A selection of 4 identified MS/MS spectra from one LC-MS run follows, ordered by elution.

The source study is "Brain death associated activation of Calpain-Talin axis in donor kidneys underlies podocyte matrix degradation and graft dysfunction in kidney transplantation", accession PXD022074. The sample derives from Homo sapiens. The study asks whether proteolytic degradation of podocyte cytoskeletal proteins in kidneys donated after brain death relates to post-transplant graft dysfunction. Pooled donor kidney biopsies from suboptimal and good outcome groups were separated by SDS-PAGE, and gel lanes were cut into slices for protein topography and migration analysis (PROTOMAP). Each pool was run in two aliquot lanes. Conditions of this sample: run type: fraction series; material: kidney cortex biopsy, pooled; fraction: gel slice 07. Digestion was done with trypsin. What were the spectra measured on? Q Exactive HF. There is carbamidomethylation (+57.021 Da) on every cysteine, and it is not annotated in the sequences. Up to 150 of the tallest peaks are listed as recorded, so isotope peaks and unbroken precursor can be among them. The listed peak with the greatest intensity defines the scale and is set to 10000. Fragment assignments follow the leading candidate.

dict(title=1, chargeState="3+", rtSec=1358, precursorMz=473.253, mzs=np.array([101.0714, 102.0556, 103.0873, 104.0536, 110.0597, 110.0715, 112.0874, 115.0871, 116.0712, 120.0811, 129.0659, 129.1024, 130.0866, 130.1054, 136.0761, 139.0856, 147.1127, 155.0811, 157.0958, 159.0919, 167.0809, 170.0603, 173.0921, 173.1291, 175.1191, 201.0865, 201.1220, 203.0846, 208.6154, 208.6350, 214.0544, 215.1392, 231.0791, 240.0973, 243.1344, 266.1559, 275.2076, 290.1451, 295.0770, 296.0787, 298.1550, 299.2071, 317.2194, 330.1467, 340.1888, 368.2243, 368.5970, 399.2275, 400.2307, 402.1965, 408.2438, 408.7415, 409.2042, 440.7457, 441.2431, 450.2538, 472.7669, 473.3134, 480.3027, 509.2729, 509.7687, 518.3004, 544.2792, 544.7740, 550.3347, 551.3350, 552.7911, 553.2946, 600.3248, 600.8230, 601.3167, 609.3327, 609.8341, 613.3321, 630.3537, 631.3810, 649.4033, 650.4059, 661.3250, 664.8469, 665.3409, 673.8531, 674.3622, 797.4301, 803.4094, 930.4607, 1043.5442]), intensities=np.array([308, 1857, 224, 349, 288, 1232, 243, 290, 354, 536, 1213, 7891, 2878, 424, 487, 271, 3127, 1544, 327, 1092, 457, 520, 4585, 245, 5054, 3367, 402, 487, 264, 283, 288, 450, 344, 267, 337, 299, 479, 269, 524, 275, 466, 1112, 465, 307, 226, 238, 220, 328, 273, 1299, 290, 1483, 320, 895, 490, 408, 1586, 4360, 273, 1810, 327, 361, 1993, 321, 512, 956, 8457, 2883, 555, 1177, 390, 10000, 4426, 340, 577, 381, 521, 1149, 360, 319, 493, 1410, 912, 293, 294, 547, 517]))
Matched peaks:
| m/z | ion |
|---|---|
| 102.0556 | immonium E |
| 112.0874 | immonium R-NH3 |
| 173.0921 | a2 |
| 173.1291 | internal IS-CO |
| 175.1191 | y1 |
| 201.0865 | b2 |
| 201.1220 | internal IS |
| 215.1392 | internal EI-CO |
| 243.1344 | internal EI |
| 290.1451 | y2 |
| 400.2307 | y3-H2O |
| 509.2729 | y8++ |
| 544.2792 | y9-NH3++ |
| 552.7911 | y9++ |
| 553.2946 | y9++ isotope |
| 600.3248 | y10-H2O++ |
| 600.8230 | y10-NH3++ |
| 601.3167 | b6 |
| 609.3327 | y10++ |
| 609.8341 | y10++ isotope |
| 661.3250 | y5 |
| 664.8469 | y11-H2O++ |
| 665.3409 | y11-NH3++ |
| 673.8531 | y11++ |
Interpretation: AEISSIRENKDR [99%]
Elemental formula: C57H100N20O22
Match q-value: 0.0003
Species: Homo sapiens
Observed mass: 1416.737 Da

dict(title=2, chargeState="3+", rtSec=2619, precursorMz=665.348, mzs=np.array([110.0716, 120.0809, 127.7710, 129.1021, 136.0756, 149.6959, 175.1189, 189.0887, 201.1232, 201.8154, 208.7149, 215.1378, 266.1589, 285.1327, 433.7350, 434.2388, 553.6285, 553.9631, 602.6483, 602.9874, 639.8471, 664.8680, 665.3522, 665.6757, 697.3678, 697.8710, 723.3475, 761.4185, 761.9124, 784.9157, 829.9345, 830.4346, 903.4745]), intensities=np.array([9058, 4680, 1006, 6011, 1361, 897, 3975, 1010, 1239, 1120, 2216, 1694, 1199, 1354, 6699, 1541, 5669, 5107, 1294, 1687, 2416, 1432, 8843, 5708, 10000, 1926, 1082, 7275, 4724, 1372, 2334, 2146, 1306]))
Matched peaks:
| m/z | ion |
|---|---|
| 110.0716 | immonium H |
| 120.0809 | immonium F |
| 136.0756 | immonium Y |
| 175.1189 | y1 |
| 189.0887 | b2 |
| 266.1589 | internal HK |
| 285.1327 | internal FH |
| 433.7350 | y6++ |
| 434.2388 | y6++ isotope |
| 553.6285 | y13+++ |
| 553.9631 | y13+++ isotope |
| 639.8471 | y10++ |
| 697.3678 | y11++ |
| 697.8710 | y11++ isotope |
| 761.4185 | y12++ |
| 829.9345 | y13++ |
| 830.4346 | y13++ isotope |
| 903.4745 | y14++ |
Interpretation: STFHKDVVVDLVCYRR [90%]
Elemental formula: C88H140N26O25S
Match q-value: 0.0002
Species: Homo sapiens
Observed mass: 1993.022 Da

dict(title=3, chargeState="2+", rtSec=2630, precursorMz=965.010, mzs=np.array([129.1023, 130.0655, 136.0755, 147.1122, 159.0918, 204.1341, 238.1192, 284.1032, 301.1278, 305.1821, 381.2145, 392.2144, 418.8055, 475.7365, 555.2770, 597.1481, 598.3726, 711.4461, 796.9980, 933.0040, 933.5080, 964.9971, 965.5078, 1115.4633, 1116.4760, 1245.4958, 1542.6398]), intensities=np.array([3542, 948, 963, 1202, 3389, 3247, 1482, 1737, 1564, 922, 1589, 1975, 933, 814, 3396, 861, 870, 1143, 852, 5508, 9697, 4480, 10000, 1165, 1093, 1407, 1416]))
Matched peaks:
| m/z | ion |
|---|---|
| 129.1023 | y1-H2O |
| 136.0755 | immonium Y |
| 147.1122 | y1 |
| 204.1341 | y2 |
| 305.1821 | y3 |
| 392.2144 | y4 |
| 555.2770 | y5 |
| 598.3726 | b5 |
| 711.4461 | b6 |
| 933.0040 | precursor-CH4SO++ |
| 933.5080 | precursor-CH4SO++ isotope |
Interpretation: RLNTILNTM[Oxidation]STIYSTGK [90%]
Elemental formula: C82H141N23O28S
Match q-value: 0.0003
Species: Homo sapiens
Observed mass: 1928.005 Da

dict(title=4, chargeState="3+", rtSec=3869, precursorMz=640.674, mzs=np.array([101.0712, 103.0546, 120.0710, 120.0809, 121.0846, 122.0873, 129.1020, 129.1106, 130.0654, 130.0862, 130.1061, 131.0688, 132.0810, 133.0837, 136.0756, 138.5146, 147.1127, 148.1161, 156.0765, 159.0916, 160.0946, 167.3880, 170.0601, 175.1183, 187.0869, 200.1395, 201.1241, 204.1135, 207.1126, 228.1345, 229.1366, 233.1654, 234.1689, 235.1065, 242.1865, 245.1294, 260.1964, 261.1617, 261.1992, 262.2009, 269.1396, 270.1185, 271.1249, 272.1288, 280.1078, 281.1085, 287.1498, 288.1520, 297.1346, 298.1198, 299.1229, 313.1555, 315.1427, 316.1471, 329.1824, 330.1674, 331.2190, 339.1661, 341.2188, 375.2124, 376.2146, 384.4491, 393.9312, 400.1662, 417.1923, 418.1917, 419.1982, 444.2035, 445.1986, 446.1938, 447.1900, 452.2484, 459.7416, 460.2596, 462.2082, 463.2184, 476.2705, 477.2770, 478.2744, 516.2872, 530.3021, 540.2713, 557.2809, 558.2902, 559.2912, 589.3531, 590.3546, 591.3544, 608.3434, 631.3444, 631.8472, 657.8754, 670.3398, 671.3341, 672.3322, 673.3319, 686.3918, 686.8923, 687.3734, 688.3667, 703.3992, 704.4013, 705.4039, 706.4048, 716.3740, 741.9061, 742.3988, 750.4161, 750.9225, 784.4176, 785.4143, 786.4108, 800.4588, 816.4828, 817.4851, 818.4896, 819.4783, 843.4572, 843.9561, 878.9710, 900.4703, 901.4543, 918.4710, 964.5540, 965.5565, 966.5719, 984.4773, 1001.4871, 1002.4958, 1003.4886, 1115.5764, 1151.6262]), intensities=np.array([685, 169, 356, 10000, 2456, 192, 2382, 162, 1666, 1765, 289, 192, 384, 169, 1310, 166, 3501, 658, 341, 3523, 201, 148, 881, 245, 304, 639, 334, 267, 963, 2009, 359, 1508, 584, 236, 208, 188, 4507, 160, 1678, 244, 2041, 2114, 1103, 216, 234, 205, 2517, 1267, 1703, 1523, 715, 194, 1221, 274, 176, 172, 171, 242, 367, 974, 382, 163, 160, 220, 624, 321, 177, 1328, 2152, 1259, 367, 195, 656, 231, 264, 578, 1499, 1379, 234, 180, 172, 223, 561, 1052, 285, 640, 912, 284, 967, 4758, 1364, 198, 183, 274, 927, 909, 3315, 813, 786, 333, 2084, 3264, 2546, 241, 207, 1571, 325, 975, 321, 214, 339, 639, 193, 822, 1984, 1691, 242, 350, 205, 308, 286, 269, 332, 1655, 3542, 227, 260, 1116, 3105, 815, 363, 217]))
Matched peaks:
| m/z | ion |
|---|---|
| 101.0712 | immonium Q |
| 120.0809 | immonium F |
| 121.0846 | immonium F isotope |
| 122.0873 | immonium F 2nd isotope |
| 136.0756 | immonium Y |
| 159.0916 | immonium W |
| 160.0946 | immonium W isotope |
| 175.1183 | y1 |
| 207.1126 | a2 |
| 228.1345 | internal GVA |
| 229.1366 | internal GVA isotope |
| 235.1065 | b2 |
| 331.2190 | y2 |
| 341.2188 | internal GVAL |
| 459.7416 | y7++ |
| 460.2596 | y3 |
| 516.2872 | y8++ |
| 557.2809 | y4-H2O |
| 608.3434 | y10++ |
| 657.8754 | y11++ |
| 686.3918 | y12++ |
| 686.8923 | y12++ isotope |
| 741.9061 | y13-NH3++ |
| 750.4161 | y13++ |
| 750.9225 | y13++ isotope |
| 843.4572 | y14++ |
| 843.9561 | y14++ isotope |
| 878.9710 | y15++ |
| 900.4703 | y7-H2O |
| 901.4543 | y7-NH3 |
| 918.4710 | y7 |
Interpretation: YAWQGVALLPFVDERR [99%]
Elemental formula: C90H134N24O23
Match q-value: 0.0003
Species: Homo sapiens
Observed mass: 1919.000 Da